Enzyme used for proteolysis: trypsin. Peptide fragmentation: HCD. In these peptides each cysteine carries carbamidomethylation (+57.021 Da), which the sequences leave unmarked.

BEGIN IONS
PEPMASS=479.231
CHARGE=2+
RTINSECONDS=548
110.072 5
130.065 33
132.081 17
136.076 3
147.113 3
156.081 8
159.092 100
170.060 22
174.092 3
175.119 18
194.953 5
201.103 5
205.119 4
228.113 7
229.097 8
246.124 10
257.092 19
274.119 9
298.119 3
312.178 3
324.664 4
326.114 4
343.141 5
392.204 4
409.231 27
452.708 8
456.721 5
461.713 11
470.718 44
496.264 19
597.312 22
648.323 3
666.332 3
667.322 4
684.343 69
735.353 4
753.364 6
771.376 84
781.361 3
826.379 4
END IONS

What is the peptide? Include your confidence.
WSSTSPHR
Confidence: 99%
Alternatives: n/a

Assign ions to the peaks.
* 175.119 = y1
* 312.178 = y2
* 409.231 = y3
* 496.264 = y4
* 597.312 = y5
* 684.343 = y6
* 771.376 = y7
* 274.119 = b2
* 392.204 = y3-NH3
* 666.332 = y6-H2O
* 667.322 = y6-NH3
* 753.364 = y7-H2O
* 343.141 = b3-H2O
* 246.124 = a2
* 470.718 = precursor-NH3++
* 110.072 = immonium H
* 159.092 = immonium W

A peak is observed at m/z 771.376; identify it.
Ion y7 is the peak at m/z 771.376: the last 7 residues (SSTSPHR), charge 1+.

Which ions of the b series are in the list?
b2.

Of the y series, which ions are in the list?
y1, y2, y3, y4, y5, y6 and y7.